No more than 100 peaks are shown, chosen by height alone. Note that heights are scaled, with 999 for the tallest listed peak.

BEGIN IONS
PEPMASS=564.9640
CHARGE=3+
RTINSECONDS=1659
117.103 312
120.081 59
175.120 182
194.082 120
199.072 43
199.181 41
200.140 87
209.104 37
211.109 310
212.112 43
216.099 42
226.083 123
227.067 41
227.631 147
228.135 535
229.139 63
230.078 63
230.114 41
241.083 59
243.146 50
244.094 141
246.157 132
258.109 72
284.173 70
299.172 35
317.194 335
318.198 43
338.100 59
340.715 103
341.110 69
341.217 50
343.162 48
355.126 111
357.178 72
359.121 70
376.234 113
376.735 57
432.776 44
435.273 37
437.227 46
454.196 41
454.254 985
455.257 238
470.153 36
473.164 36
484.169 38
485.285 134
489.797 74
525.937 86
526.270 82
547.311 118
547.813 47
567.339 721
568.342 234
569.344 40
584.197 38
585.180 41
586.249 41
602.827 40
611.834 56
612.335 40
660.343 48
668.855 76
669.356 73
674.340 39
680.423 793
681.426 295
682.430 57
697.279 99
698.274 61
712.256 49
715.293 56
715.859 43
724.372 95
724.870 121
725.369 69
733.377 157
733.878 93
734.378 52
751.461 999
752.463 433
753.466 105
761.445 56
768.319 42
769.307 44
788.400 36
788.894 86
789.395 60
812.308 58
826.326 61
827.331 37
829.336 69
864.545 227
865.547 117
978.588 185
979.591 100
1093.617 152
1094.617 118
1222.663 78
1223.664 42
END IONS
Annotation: 751.461 y_7+ | 454.254 y_4+ | 680.423 y_6+ | 567.339 y_5+ | 228.135 b_2+ | 752.463 y_7+ isotope | 317.194 y_3+ | 211.109 b_2-NH3+ | 681.426 y_6+ isotope | 455.257 y_4+ isotope | 568.342 y_5+ isotope | 864.545 y_8+ | 978.588 y_9+ | 175.120 y_1+ | 733.377 y_13++ | 1093.617 y_10+ | 227.631 y_4++ | 244.094 internal EN | 246.157 y_2+ | 226.083 internal EN-H2O | 724.870 y_13-NH3++ | 1094.617 y_10+ isotope | 547.311 y_10++ | 865.547 y_8+ isotope | 376.234 y_7++ | 753.466 y_7+ 2nd isotope | 340.715 y_6++ | 979.591 y_9+ isotope | 697.279 b_6-H2O+ | 724.372 b_13++ | 733.878 y_13++ isotope | 200.140 a_2+ | 788.894 y_14-NH3++ | 1222.663 y_11+ | 668.855 y_12++ | 489.797 y_9++ | 669.356 y_12++ isotope | 357.178 b_3+ | 258.109 internal QE | 359.121 internal NED | 284.173 y_5++ | 725.369 y_13-NH3++ isotope | 829.336 b_7+ | 341.110 internal NED-H2O | 229.139 b_2+ isotope | 230.078 internal DN | 789.395 y_14-NH3++ isotope | 812.308 b_7-NH3+ | 376.735 y_7++ isotope | 682.430 y_6+ 2nd isotope | 611.834 y_11++ | 715.293 b_6+ | 734.378 y_13++ 2nd isotope | 341.217 y_6++ isotope | 343.162 internal DNL | 660.343 y_12-NH3++ | 547.813 y_10++ isotope | 437.227 y_4-NH3+ | 432.776 y_8++ | 212.112 b_2-NH3+ isotope | 318.198 y_3+ isotope | 715.859 b_13-NH3++ | 216.099 internal EN-CO | 1223.664 y_11+ isotope | 230.114 internal QE-CO | 454.196 b_4-NH3+ | 612.335 y_11++ isotope | 569.344 y_5+ 2nd isotope | 602.827 y_11-H2O++ | 209.104 internal HA | 435.273 internal ALIH | 473.164 internal NEDN | 788.400 y_14-H2O++ | 299.172 internal NLA
Top candidate: VQENEDNLALIHAAR
Confidence: secure
Chemical formula: C71H117N23O25
Share of listed intensity explained: 86%
Protein: UV-stimulated scaffold protein A (UVSSA, Q2YD98)
Organism: Homo sapiens
Neutral mass: 1691.870 Da

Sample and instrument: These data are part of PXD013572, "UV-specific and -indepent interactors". Species of origin: Homo sapiens. Sample conditions: strain: U2OS Flp-In/T-REx; material: cells, chromatin-enriched fraction; treatment: UV-C irradiation; dose: 20 J/m2; time: 1 h after UV; medium: DMEM with 10% fetal bovine serum. Protein cleavage by trypsin. The measurements used Q Exactive as the mass spectrometer and HCD for fragmentation.